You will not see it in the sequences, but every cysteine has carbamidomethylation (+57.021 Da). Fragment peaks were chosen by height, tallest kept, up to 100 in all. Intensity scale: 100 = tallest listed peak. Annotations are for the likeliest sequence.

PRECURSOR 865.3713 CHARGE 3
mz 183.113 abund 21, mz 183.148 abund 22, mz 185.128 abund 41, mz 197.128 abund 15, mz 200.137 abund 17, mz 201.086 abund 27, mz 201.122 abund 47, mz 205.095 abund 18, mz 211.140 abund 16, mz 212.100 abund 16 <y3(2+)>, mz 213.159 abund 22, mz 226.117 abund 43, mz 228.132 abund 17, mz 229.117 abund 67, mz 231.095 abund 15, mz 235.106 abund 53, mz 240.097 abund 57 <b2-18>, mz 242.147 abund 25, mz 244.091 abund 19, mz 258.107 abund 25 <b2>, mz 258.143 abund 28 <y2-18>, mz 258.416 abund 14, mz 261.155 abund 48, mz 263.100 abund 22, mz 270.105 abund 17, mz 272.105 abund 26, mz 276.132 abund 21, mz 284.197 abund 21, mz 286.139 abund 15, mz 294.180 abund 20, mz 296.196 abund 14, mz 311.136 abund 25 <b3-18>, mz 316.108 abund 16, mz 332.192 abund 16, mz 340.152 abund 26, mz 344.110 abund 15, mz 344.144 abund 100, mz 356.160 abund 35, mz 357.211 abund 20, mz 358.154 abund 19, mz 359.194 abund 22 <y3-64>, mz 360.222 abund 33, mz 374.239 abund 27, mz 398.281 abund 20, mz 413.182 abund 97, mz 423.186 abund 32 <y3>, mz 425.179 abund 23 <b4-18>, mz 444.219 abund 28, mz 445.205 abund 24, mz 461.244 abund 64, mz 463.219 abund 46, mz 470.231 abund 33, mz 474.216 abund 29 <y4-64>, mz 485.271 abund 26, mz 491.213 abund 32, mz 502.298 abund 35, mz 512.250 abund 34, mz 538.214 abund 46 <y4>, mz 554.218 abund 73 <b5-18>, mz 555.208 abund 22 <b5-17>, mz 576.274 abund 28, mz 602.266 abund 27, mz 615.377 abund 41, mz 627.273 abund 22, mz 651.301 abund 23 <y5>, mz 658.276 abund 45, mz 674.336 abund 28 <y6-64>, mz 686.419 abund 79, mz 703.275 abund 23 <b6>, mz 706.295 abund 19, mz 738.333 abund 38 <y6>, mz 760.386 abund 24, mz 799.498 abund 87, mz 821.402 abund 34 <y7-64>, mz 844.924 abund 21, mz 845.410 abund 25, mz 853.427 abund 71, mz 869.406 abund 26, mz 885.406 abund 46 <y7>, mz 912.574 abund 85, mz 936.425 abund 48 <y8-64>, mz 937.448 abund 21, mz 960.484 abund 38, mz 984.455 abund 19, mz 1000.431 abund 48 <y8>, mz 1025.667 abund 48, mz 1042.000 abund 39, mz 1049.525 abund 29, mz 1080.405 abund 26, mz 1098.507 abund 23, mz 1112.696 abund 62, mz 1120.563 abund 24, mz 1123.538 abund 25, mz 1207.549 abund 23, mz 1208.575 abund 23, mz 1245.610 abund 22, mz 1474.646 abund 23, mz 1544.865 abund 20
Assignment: EQANEMFGDGIMSAIDFSLDM[+15.9949]EK
ID confidence: 0.90
Modifications: oxidation on M21; Mass error: -3.9 ppm; Intensity explained: 21%; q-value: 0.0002; Source protein: Cyanate hydratase (cynS, A0A0K2GAS4); Protein positions: 100-122; Order not shown by the fragments: E1-Q2, A3-M6, F7-I15, M21-K23

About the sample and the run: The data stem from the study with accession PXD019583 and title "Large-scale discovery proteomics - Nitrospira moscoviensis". Organism: Nitrospira moscoviensis. Conditions of this sample: run type: fraction series; strain: M-1; genome: NZ_CP011801.1; material: cells; medium: NOB mineral salts medium with nitrite; setting: membrane bioreactor, steady state; extract: soluble protein fraction, high pH reversed-phase fractionated; fraction: high pH fraction 6. The digestion used trypsin. These spectra were measured on Q Exactive.